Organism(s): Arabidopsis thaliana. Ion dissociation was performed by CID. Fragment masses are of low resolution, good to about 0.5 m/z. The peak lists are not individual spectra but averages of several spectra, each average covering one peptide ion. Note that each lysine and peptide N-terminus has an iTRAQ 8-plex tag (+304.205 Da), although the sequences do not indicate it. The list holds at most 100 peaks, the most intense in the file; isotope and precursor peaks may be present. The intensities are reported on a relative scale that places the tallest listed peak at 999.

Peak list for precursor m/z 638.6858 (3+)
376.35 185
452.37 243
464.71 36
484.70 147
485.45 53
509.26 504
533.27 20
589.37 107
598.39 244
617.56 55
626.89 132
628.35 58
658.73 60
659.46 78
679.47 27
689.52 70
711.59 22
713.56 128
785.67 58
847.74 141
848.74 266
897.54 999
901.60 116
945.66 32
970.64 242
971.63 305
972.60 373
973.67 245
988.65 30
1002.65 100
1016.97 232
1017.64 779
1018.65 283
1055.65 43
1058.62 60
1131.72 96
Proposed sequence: AVNVEEAPSDFK
Confidence in the match: confident, 99%
Mods: only the fixed ones
Formula: C71[13C]14H136N20[15N]2O27
Theoretical neutral mass: 1913.0356 Da
From protein: Peroxiredoxin-2F, mitochondrial (PRXIIF, Q9M7T0)
Residues: 179-190
Order not fixed by the main ion series: V2-N3, V4-E6, P8-S9, F11-K12
Fragment annotation: 598.39 y2 | 713.56 y3 | 897.54 y5 | 484.70 y6^2+ | 376.35 b1 | 589.37 b3 | 1017.64 b7 | 509.26 b7^2+ | 711.59 y10-H2O^2+ | 464.71 b6-H2O^2+ | 1018.65 b7 iso1